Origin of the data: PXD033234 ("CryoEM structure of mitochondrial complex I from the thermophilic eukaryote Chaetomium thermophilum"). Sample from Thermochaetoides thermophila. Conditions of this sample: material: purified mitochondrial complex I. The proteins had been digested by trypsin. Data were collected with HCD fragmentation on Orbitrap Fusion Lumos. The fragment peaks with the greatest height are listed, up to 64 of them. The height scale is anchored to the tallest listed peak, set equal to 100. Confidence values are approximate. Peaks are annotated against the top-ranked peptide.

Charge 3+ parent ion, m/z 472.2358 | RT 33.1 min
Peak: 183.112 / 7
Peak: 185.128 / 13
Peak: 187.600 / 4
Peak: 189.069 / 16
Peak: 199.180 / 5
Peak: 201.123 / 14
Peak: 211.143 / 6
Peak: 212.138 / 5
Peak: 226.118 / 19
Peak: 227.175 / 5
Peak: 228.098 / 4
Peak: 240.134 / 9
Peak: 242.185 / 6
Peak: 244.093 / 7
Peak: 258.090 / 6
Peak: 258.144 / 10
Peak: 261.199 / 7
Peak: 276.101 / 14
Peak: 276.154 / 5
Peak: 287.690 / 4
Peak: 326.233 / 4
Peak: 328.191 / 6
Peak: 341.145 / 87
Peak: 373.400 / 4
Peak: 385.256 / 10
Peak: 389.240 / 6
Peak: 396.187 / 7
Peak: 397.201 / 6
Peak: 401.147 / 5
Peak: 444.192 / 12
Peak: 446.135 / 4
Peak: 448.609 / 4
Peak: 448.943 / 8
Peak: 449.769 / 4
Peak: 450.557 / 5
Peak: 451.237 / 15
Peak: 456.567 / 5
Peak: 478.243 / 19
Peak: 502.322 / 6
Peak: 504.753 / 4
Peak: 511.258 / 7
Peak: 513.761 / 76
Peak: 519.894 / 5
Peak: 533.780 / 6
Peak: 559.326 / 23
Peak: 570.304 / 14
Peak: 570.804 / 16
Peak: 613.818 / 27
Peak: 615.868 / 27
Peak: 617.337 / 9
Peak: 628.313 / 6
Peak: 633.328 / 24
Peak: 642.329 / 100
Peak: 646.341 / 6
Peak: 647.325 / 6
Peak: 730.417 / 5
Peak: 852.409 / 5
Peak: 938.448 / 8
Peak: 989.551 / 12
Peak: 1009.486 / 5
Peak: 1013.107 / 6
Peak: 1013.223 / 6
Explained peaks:
ion	m/z
b2	189.069
int(GSI-H2O)	240.134
b3-H2O	258.090
int(GSI)	258.144
b3	276.101
y8^2+	478.243
y9-H2O^2+	504.753
y9^2+	513.761
y10^2+	570.304
y10^2+ 13C	570.804
y11^2+	613.818
y12-H2O^2+	633.328
y12^2+	642.329
y8-NH3	938.448
y9-NH3	1009.486
Possible identities:
1. MGSIASSMATFRR, 90%
Modified residues: none
Error: -0.1 ppm
Intensity explained: 44%
Backbone bonds with an ion: 5 of 12
From protein: Mitochondrial import receptor subunit-like protein (CTHT_0062880, G0SE88)
Residues: 450-462
Neutral mass: 1413.686 Da